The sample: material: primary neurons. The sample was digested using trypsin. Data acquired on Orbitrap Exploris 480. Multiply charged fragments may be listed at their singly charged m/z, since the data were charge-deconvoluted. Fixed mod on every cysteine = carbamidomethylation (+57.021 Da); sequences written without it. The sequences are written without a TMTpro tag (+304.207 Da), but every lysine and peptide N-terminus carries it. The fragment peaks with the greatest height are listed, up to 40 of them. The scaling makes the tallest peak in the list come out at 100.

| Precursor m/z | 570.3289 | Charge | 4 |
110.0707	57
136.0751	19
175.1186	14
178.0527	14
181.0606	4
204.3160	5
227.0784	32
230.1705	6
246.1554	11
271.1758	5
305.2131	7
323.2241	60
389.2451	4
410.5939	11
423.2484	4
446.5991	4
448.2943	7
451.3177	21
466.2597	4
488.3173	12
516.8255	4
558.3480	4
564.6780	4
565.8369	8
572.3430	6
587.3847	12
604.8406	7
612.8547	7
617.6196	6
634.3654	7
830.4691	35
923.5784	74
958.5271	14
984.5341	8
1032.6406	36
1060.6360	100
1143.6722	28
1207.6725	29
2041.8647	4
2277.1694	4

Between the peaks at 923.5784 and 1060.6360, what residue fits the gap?
Delta = 137.0576; match: histidine (H) (residue mass 137.0589).

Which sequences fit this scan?
#1 GKEHM[+15.9949]IQNEVSILR | 99%

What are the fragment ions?
y1 (175.12), y4 (488.32), y5 (587.38), y7 (830.47), y8 (958.53), b3 (923.58), b4 (1060.64), b5 (1207.67), y2-NH3 (271.18), b5-CH4SO (1143.67), a4 (1032.64), H immonium (110.07), cleaved tag (305.21)

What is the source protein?
Serine/threonine-protein kinase DCLK1 (Dclk1, O08875), residues 121 to 134.